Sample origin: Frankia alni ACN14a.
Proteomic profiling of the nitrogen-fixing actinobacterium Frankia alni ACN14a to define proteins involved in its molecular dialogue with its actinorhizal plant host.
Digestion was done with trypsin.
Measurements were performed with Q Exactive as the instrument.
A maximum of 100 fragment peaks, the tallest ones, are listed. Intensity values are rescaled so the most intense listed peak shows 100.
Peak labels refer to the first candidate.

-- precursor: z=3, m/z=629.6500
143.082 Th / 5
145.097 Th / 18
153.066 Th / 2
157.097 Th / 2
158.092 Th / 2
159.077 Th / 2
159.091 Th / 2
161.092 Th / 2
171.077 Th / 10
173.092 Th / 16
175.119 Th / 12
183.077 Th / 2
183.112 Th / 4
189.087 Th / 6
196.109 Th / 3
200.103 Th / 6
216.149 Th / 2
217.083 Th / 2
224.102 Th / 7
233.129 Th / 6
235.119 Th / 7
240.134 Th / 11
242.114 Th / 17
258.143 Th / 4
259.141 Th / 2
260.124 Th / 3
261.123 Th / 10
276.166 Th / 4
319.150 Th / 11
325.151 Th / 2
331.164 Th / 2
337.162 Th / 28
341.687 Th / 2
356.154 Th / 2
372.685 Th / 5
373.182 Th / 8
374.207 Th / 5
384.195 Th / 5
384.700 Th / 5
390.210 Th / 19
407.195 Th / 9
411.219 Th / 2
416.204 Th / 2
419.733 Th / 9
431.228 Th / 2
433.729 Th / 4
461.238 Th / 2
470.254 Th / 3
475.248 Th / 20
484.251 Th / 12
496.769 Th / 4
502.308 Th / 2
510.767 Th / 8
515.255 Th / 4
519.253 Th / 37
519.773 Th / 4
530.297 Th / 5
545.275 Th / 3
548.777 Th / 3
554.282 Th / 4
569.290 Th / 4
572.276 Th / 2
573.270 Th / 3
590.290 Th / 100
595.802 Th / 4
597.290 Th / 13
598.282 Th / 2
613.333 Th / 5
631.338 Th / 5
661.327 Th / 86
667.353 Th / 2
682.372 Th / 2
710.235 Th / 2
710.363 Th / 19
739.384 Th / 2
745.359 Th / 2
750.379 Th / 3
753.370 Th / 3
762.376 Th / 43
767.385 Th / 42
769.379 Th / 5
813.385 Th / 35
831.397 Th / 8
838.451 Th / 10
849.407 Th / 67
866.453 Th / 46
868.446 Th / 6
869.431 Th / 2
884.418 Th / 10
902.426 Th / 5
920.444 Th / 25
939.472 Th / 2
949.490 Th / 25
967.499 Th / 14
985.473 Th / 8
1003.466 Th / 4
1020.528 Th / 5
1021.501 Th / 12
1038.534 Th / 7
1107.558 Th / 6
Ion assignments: y1 (175.119) | y2 (276.166) | y3 (390.210) | y4 (519.253) | y5 (590.290) | y6 (661.327) | y6++ (331.164) | y7 (762.376) | y8 (849.407) | y9 (920.444) | y10 (1021.501) | b2 (200.103) | b3 (337.162) | b6 (710.363) | b7 (767.385) | b7++ (384.195) | b8 (866.453) | b8++ (433.729) | b9 (967.499) | b9++ (484.251) | b10 (1038.534) | b10++ (519.773) | y1-NH3 (158.092) | y2-NH3 (259.141) | y3-NH3 (373.182) | y5-H2O (572.276) | y7-H2O++ (372.685) | y8-H2O (831.397) | y9-H2O (902.426) | b2-NH3 (183.077) | b3-H2O (319.150) | b4-H2O (416.204) | b9-H2O (949.490) | b9-H2O++ (475.248) | b10-H2O (1020.528) | b10-H2O++ (510.767) | b11-H2O (1107.558) | b11-H2O++ (554.282) | a6 (682.372) | a7 (739.384) | internal-AA (143.082) | internal-TA-CO (145.097) | internal-GV (157.097) | internal-AS (159.077) | internal-ST-CO (161.092) | internal-ST-H2O (171.077) | internal-TA (173.092) | internal-ST (189.087) | internal-PY-CO (233.129) | internal-HP (235.119) | internal-GVT-H2O (240.134) | internal-TAS-H2O (242.114) | internal-GVT (258.143) | internal-TAS (260.124) | internal-PY (261.123) | internal-PYL (374.207) | internal-PYLG (431.228) | internal-PYLGV (530.297)
Matches:
1. AQHPYLGVTASTAAENTR - near certain
Matched intensity: 81%; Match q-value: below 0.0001; Order taken from the database: A1-Q2, P4-L6